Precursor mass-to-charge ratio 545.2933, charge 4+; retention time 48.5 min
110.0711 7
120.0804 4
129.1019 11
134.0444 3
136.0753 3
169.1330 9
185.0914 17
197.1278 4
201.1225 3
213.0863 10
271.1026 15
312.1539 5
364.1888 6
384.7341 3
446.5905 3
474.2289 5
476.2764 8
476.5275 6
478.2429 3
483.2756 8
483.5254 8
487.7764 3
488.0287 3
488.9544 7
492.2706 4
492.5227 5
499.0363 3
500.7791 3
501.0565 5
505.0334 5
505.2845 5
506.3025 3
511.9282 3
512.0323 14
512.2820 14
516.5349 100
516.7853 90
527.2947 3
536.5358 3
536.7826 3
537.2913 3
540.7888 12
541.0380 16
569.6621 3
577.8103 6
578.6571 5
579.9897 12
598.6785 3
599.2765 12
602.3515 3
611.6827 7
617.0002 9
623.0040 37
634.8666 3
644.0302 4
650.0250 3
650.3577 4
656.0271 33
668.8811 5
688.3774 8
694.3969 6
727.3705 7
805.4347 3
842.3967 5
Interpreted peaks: 134.0444 y1; 271.1026 y2; 599.2765 y5; 727.3705 y6; 364.1888 y6(2+); 842.3967 y7; 478.2429 y8(2+); 577.8103 y10(2+); 805.4347 y14(2+); 537.2913 y14(3+); 579.9897 y15(3+); 623.0040 y16(3+); 656.0271 y17(3+); 492.2706 y17(4+); 688.3774 y18(3+); 516.5349 y18(4+); 213.0863 b2; 312.1539 b3; 668.8811 b12(2+); 527.2947 b14(3+); 185.0914 a2; 540.7888 parent-H2O(4+); 541.0380 parent-NH3(4+); 110.0711 imm H; 492.5227 y17(4+) M+1; 516.7853 y18(4+) M+1
Likeliest peptide: DPVEKALRDAKLDKSQIHD
Confidence in the match: very strong, 99%
Also possible: nothing close
Molecular formula: C93H156N28O32
Calculated mass: 2177.1440 Da
Precursor error: +0.0 ppm
Share of listed intensity explained: 68%
Protein: Heat shock cognate 71 kDa protein (HSPA8, P11142)
Protein positions: 315-333

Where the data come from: Biological source: Homo sapiens. The peptides were not produced by a protease digestion step. Instrument: LTQ Orbitrap (fragmentation by HCD).